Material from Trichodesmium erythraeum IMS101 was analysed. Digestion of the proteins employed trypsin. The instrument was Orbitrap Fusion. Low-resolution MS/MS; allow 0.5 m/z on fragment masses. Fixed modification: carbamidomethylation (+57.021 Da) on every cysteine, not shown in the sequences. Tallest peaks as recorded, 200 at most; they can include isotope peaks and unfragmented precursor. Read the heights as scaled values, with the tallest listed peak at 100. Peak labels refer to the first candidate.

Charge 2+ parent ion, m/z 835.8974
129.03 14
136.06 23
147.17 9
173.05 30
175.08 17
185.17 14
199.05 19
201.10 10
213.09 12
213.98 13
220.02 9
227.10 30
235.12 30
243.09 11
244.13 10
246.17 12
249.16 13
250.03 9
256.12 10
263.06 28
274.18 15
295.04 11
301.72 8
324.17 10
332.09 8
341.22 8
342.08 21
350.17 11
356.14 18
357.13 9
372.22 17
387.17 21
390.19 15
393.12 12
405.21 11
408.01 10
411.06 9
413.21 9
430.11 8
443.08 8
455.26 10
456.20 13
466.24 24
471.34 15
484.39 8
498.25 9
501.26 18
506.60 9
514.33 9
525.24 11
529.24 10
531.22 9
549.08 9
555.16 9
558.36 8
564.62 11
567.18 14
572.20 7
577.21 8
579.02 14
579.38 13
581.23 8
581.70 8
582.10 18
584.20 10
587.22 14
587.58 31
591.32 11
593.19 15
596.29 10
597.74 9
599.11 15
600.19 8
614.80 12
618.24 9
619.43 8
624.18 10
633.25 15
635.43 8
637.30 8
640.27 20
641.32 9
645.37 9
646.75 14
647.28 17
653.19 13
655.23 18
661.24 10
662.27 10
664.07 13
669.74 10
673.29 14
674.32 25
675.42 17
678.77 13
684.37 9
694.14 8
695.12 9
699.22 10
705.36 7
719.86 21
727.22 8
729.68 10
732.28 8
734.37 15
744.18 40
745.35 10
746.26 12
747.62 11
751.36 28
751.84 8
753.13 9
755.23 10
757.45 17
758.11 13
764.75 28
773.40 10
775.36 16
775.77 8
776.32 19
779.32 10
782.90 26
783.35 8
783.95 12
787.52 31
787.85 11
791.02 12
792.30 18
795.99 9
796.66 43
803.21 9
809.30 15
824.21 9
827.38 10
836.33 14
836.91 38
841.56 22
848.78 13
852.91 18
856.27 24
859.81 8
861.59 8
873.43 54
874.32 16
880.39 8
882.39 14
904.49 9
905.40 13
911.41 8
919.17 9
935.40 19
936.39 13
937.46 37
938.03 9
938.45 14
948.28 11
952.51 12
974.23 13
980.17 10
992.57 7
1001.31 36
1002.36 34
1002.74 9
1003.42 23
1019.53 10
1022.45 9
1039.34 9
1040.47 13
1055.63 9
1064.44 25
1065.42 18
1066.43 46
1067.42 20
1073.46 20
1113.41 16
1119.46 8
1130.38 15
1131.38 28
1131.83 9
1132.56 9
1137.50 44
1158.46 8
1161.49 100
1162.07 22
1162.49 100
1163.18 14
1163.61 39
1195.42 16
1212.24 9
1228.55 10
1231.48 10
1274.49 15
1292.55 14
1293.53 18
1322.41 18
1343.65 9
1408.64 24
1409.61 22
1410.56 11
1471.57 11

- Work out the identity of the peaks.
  {"175.08": "y_1", "274.18": "y_2", "387.17": "y_3", "587.22": "y_5", "674.32": "y_6", "775.36": "y_7", "935.40": "y_8", "1064.44": "y_9", "1161.49": "y_10", "581.23": "y_10²⁺", "1408.64": "y_12", "263.06": "b_2", "350.17": "b_3", "256.12": "y_2-H2O", "572.20": "y_10-H2O²⁺", "332.09": "b_3-H2O", "235.12": "a_2", "136.06": "imm Y", "936.39": "y_8 M+1", "1065.42": "y_9 M+1", "1409.61": "y_12 M+1"}

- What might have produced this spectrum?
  {"VYSCPECTSSLIVR": "almost certain"}

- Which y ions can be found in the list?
  y1, y2, y3, y5, y6, y7, y8, y9, y10 and y12.

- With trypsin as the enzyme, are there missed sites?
  None present.